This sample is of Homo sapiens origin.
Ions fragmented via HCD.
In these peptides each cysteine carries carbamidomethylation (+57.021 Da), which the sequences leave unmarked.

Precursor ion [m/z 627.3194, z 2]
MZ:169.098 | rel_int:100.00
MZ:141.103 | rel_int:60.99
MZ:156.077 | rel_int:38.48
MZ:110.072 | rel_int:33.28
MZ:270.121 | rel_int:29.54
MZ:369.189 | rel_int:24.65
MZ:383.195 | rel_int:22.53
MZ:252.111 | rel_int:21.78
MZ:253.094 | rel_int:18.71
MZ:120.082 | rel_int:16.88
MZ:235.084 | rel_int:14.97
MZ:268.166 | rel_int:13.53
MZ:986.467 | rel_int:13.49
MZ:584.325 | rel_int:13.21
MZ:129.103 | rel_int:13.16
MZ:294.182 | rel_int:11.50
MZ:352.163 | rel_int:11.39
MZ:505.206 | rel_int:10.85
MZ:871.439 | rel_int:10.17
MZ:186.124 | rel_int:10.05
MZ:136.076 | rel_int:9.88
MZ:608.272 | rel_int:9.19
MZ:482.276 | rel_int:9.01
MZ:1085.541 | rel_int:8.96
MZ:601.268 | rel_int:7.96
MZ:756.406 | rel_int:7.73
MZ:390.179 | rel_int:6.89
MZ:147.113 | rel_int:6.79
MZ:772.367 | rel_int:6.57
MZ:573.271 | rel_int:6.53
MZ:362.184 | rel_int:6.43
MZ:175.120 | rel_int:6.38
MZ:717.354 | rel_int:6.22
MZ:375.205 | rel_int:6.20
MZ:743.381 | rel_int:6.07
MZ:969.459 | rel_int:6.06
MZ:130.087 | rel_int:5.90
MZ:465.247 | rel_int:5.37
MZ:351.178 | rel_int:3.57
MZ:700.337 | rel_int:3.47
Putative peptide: PAVDGANFIVNH
Assignment confidence: 99%
Chemical formula: C56H84N16O17
Calculated monoisotopic mass: 1252.6200 Da
Mass error: +3.4 ppm
From protein: Acetylcholine receptor subunit delta (CHRND, Q07001)
Observed mass: 1252.624 Da
Stretches of unproven order: P1-A2, G5-A6, N7-F8
Fragment assignments: immonium H at 110.072 | immonium F at 120.082 | a2 at 141.103 | y1 at 156.077 | b2 at 169.098 | y2-H2O at 252.111 | y2-NH3 at 253.094 | b3 at 268.166 | y2 at 270.121 | y3-H2O at 351.178 | y3-NH3 at 352.163 | y3 at 369.189 | internal-NFI at 375.205 | b4 at 383.195 | internal-GANF at 390.179 | y4-NH3 at 465.247 | y4 at 482.276 | b7-NH3 at 608.272 | y6 at 743.381 | b8 at 772.367 | y8 at 871.439 | y9 at 986.467 | y10 at 1085.541